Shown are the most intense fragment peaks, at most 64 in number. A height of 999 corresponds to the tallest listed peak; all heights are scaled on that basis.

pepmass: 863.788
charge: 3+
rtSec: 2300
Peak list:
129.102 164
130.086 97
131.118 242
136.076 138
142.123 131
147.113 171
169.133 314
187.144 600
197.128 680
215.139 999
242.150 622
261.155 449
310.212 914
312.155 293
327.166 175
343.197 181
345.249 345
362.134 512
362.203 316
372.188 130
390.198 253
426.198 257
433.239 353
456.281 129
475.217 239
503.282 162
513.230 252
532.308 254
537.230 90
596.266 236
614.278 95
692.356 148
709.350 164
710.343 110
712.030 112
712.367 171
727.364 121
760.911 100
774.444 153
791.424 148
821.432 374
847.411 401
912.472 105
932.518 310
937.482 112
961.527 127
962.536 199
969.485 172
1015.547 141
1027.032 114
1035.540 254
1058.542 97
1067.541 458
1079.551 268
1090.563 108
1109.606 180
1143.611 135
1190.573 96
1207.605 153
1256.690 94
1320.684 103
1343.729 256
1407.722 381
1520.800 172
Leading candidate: LTLQPVDNSTISLQM(+15.99)GTNKVASQK (prob. 0.99)
PTMs: oxidation on M15; Molecular formula: C109H189N31O39S; Monoisotopic mass: 2588.3480 Da; Backbone bonds with an ion: 14 of 23; Neutral mass: 2588.342 Da
Fragment annotation: y1 at 147.113; y3 at 362.203; y4 at 433.239; y5 at 532.308; y7 at 774.444; y9 at 932.518; y10 at 1079.551; y11 at 1207.605; y12 at 1320.684; y13 at 1407.722; y14 at 1520.800; y14(2+) at 760.911; y18(2+) at 969.485; y20(2+) at 1067.541; b2 at 215.139; b4 at 456.281; y1-18 at 129.102; y1-17 at 130.086; y10-64 at 1015.547; y11-64 at 1143.611; y11-17 at 1190.573; y12-64 at 1256.690; y13-64 at 1343.729; y18-64(2+) at 937.482; y20-64(2+) at 1035.540; y20-18(2+) at 1058.542; b2-18 at 197.128; b3-18 at 310.212; a2 at 187.144; int. LQ at 242.150; int. PVD at 312.155; int. TLQ at 343.197; int. PVDN at 426.198; int. PVDNS at 513.230; int. PVDNST at 614.278

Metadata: Biological source: Homo sapiens. Conditions of this sample: clinical group: histologically normal; time: fetal; material: testis; extract: basic reversed-phase peptide fractionation; method: basic reversed-phase fractionation, LTQ Orbitrap Elite; fraction: 22. The digesting enzyme was trypsin. Precursor fragmentation: HCD.